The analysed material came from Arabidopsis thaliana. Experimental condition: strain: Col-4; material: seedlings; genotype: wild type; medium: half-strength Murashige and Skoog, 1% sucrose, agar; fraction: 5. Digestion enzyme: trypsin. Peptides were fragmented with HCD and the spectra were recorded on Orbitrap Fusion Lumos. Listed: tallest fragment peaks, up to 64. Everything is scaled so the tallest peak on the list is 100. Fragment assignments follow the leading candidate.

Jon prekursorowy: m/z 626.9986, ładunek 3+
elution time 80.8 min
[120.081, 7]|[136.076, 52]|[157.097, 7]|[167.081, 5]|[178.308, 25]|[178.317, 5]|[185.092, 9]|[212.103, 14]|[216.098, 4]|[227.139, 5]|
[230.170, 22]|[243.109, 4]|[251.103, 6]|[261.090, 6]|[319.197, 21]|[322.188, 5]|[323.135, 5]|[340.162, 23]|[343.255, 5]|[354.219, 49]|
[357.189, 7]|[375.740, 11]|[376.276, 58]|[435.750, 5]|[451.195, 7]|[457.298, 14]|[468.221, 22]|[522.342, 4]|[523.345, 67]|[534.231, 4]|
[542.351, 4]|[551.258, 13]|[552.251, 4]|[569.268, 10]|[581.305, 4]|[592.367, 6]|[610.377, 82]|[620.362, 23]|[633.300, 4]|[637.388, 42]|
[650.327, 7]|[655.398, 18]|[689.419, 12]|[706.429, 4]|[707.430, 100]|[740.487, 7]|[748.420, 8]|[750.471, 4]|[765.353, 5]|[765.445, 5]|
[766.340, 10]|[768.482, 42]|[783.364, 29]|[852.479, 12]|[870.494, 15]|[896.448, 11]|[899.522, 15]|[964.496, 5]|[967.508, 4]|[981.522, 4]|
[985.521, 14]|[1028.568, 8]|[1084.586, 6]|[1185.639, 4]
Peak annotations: 376.28 -> y1 +K[+229.1629], 523.35 -> y2 +F, 610.38 -> y3 +S, 707.43 -> y4 +P, 354.22 -> y4++, 870.49 -> y5 +Y, 435.75 -> y5++, 985.52 -> y6 +D, 1084.59 -> y7 +V, 1185.64 -> y8 +T, 227.14 -> b2 +[+42.0106]-AL, 592.37 -> y3-H2O, 689.42 -> y4-H2O, 852.48 -> y5-H2O, 967.51 -> y6-H2O, 157.10 -> internal PS-CO, 167.08 -> internal PS-H2O, 185.09 -> internal PS, 212.10 -> internal PN, 243.11 -> internal NQ, 340.16 -> internal PNQ, 468.22 -> internal PNQQ, 569.27 -> internal PNQQT, 120.08 -> immonium F, 136.08 -> immonium Y, 230.17 -> tag ion
Interpretation: [+42.0106]-ALPNQQTVDYPSFK[+229.1629]
Assignment confidence: 99%
Other candidates: none
PTMs: acetylation on the N-terminus and a TMT 6/10/11-plex tag on K14; Elemental formula: C83[13C]4H132N19[15N]O26; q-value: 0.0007
Probably mixed in: [+229.1629]-LNPTLMESQNFK[+229.1629] (3+, m/z 627.35): 457.30 -> b2, 637.39 -> y3, 655.40 -> b4, 765.45 -> y4, 768.48 -> b5, 899.52 -> b6, 981.52 -> y6, 1028.57 -> b7